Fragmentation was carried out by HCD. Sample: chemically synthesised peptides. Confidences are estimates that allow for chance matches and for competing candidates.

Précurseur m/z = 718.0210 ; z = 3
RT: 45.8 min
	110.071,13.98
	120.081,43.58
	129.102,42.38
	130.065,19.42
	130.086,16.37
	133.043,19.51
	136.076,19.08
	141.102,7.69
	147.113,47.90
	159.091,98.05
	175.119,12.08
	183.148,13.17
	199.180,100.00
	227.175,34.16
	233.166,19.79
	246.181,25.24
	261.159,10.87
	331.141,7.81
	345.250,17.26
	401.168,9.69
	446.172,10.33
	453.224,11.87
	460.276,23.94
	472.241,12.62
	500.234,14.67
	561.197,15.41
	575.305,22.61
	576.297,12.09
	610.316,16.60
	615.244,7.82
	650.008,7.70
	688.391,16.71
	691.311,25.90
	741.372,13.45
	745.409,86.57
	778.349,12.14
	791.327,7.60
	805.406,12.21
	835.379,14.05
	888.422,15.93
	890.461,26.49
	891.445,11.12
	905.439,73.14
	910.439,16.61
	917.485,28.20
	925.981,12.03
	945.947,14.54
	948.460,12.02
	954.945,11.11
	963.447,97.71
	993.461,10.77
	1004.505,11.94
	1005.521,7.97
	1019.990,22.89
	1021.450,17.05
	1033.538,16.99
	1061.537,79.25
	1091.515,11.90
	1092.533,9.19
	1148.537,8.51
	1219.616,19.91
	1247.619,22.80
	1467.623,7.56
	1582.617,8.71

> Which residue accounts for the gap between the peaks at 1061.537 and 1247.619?
The interval measures 186.082 and matches tryptophan (W), residue mass 186.079.

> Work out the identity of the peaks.
- y_1, 147.113
- y_2, 246.181
- y_3, 345.250
- y_4, 460.276
- y_5, 575.305
- y_6, 688.391
- y_7, 745.409
- y_8, 905.439
- y_8(2+), 453.224
- y_9, 1091.515
- y_10, 1148.537
- y_17(2+), 963.447
- y_18(2+), 1019.990
- b_2, 227.175
- b_8, 917.485
- b_10, 1061.537
- b_11, 1247.619
- y_1-H2O, 129.102
- y_1-NH3, 130.086
- a_2, 199.180
- a_10, 1033.538
- a_11, 1219.616
- internal SGW, 331.141
- internal GLDD, 401.168
- internal C(+57.02)GLD, 446.172
- Imm-F, 120.081
- Imm-C(cam), 133.043
- Imm-W, 159.091

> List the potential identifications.
LLGFRSQDSGWC(+57.02)GLDDVVK
Posterior probability: 99%